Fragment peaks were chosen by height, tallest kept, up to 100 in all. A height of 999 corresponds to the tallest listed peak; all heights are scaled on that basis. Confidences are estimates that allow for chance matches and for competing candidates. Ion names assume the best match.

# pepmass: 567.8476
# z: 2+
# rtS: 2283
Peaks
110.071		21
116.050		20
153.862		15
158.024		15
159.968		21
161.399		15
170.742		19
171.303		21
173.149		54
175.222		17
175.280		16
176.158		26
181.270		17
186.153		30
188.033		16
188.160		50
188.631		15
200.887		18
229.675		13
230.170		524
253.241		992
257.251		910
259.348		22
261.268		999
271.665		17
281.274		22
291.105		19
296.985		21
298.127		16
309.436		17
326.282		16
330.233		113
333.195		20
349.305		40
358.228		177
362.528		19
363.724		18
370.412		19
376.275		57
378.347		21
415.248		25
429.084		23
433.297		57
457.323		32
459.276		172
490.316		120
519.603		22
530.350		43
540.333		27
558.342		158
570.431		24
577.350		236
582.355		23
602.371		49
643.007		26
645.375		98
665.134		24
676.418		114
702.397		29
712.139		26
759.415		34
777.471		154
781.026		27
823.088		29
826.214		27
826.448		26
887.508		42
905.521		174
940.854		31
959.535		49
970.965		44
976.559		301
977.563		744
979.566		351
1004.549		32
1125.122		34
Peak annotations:
230.170,tag ion
577.350,y4
358.228,b1
459.276,b2
558.342,b3
777.471,y6
490.316,y3
676.418,y5
330.233,a1
645.375,b4
433.297,y2
376.275,y1
530.350,a3
759.415,b6
702.397,b5
540.333,b3-H2O
Candidates:
- [TMT6plex]-QTVSGGK[TMT6plex], firm, 99%
Formula: C43[13C]8H89N11[15N]2O15
Monoisotopic mass: 1133.6810 Da
Precursor error: -0.3 ppm
Explained intensity: 27%
Bonds covered: 6 of 6
Protein's organism: Mytilus galloprovincialis
Residues whose order the peaks leave open: none

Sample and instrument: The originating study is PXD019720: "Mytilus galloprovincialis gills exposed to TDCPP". The origin of the sample is Mytilus galloprovincialis. The sample: run type: fraction series; material: gills; mixed conditions: control, solvent control (acetone) and TDCPP 10 µg/L at 7 and 28 days; extract: high pH reversed-phase peptide fraction; fraction: fraction 5. The protease used was trypsin. Spectrometer: LTQ Orbitrap Elite.